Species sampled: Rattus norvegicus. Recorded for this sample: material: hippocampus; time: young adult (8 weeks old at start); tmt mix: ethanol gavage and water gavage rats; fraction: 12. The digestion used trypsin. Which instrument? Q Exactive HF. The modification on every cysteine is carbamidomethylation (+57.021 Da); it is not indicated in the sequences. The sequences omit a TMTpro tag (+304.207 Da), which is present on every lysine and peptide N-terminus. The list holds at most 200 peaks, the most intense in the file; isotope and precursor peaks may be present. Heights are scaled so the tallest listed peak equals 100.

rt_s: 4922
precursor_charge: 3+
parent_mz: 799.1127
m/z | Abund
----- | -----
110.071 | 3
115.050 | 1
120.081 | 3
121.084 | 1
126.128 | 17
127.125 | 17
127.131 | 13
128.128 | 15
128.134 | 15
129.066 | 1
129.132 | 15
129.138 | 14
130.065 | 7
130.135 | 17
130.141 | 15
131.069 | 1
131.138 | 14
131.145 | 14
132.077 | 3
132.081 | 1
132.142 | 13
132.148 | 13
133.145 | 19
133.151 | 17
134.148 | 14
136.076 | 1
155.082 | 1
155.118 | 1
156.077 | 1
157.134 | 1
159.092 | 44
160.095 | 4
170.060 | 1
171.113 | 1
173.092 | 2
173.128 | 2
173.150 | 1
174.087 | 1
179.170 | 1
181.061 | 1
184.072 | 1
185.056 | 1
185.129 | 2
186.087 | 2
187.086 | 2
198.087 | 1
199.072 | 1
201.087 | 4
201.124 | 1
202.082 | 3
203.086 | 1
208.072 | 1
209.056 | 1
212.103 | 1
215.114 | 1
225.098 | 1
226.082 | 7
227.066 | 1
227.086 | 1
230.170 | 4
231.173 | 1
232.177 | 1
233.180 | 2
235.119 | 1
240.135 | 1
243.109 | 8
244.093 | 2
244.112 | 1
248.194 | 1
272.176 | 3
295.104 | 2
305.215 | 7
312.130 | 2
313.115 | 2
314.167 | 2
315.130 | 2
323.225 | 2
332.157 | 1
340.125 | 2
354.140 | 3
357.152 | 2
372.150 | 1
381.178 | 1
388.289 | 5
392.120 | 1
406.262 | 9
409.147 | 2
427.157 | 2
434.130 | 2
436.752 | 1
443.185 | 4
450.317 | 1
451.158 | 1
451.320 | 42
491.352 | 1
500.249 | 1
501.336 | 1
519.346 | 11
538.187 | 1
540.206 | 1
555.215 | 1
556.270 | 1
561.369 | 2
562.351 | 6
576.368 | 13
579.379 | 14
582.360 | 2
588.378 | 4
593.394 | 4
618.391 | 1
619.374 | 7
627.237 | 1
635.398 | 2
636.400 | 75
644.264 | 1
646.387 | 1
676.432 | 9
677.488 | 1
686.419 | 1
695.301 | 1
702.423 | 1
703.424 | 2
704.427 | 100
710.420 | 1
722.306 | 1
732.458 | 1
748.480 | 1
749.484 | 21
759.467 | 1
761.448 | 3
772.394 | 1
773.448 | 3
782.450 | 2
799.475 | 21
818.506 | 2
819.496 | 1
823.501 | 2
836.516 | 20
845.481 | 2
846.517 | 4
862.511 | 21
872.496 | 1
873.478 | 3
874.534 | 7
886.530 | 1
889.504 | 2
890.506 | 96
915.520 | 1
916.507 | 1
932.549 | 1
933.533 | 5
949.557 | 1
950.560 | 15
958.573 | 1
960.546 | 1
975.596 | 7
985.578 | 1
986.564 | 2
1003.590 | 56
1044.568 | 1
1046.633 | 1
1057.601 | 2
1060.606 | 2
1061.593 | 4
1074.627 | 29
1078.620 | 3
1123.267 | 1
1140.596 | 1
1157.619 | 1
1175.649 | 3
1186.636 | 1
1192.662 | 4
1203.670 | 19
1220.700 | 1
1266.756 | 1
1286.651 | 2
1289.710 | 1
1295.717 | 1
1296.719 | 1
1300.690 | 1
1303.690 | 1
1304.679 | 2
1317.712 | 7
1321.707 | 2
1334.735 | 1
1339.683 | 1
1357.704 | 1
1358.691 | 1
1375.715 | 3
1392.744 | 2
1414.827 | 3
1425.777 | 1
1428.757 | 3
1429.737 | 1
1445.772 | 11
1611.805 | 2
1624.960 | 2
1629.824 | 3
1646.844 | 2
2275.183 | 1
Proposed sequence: TLGQWIAENQNSLGQK, secure, 99%
Calculated monoisotopic mass: 2394.3153 Da
Bond coverage: 15 of 15
Protein match: Mannose-6-phosphate isomerase (Mpi, Q68FX1)
Location: 70-85
Observed mass: 2394.316 Da
Residues whose order the peaks leave open: none
Labelled peaks:
reporter	126.128
reporter	127.125
reporter	127.131
reporter	128.128
reporter	128.134
reporter	129.132
reporter	129.138
reporter	130.135
reporter	130.141
reporter	131.138
reporter	131.145
reporter	132.142
reporter	132.148
reporter	133.145
reporter	133.151
reporter	134.148
int IA-CO	157.134
W immonium	159.092
W immonium isotope	160.095
int LG	171.113
int AE-CO	173.092
int SL-CO	173.128
int NS-CO	174.087
int NS-H2O	184.072
int IA	185.129
int GQ	186.087
int AE	201.087
int SL	201.124
int NS	202.082
int NS isotope	203.086
int NQ-CO	215.114
int EN-H2O	226.082
int EN-H2O isotope	227.086
int NQ	243.109
int EN	244.093
int NQ isotope	244.112
cleaved tag	305.215
int AEN	315.130
int ENQ-H2O	354.140
int NQN	357.152
int ENQ	372.150
b1	406.262
int AENQ	443.185
y1	451.320
a2	491.352
int WIAE	500.249
b2-H2O	501.336
b2	519.346
y2-H2O	561.369
y2-NH3	562.351
b3	576.368
y2	579.379
y3-H2O	618.391
y3-NH3	619.374
y3	636.400
a4	676.432
b4-H2O	686.419
b4	704.427
y4-NH3	732.458
y4	749.484
y5-H2O	818.506
y5-NH3	819.496
y5	836.516
a5	862.511
b5-H2O	872.496
b5-NH3	873.478
b5	890.506
y6-H2O	932.549
y6-NH3	933.533
y6	950.560
a6	975.596
b6-H2O	985.578
b6-NH3	986.564
b6	1003.590
a7	1046.633
b7-NH3	1057.601
y7-H2O	1060.606
y7-NH3	1061.593
b7	1074.627
y7	1078.620
b8-NH3	1186.636
y8	1192.662
b8	1203.670
a9	1289.710
b9-NH3	1300.690
y9-H2O	1303.690
y9-NH3	1304.679
b9	1317.712
y9	1321.707
y10-NH3	1375.715
y10	1392.744
b10-NH3	1428.757
b10	1445.772
b12-NH3	1629.824
b12	1646.844